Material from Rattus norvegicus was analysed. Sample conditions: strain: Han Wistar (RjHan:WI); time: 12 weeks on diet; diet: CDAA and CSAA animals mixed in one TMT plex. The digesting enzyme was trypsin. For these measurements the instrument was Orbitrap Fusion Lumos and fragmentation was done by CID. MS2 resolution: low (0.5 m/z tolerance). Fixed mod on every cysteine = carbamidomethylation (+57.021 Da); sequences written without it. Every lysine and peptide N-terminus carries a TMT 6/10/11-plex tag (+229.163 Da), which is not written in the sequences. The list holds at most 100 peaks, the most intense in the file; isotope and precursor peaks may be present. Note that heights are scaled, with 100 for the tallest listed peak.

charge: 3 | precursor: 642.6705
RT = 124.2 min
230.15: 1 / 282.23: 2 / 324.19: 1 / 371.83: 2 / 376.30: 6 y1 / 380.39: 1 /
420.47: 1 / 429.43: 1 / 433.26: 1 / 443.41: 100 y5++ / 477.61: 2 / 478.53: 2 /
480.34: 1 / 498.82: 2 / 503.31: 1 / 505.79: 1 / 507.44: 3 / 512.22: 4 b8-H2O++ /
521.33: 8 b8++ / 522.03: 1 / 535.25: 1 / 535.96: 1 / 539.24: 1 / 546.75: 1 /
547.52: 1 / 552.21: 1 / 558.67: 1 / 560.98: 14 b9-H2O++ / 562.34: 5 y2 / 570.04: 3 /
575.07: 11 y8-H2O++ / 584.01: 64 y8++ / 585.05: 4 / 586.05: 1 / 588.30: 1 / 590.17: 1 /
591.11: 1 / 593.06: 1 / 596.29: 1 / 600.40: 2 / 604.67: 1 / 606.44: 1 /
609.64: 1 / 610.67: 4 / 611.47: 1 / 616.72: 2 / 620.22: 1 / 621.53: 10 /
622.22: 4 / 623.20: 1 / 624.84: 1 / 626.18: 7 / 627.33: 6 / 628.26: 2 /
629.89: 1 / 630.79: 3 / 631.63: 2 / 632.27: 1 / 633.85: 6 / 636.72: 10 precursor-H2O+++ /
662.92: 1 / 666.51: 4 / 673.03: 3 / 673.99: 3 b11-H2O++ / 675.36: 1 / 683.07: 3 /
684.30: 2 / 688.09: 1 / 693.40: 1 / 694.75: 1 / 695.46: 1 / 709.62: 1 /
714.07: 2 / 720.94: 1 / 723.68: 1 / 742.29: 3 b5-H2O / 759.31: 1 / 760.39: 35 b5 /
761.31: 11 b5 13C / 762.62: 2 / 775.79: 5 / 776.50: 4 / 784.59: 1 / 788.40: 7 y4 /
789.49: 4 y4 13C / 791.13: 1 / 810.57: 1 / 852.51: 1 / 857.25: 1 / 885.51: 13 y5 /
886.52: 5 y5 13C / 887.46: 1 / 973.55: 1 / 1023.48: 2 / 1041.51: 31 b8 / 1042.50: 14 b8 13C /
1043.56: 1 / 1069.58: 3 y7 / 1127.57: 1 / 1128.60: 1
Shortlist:
1. EGQESPPSPPEWK [firm, 99%]
Modifications: only the fixed ones | Formula: C81[13C]8H134N18[15N]2O27 | Theoretical neutral mass: 1924.9936 Da | Backbone bonds with an ion: 6 of 12 | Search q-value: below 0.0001 | Protein: Dimethylglycine dehydrogenase, mitochondrial (Dmgdh, Q63342) | Residues: 28-40 | Measured neutral mass: 1924.990 Da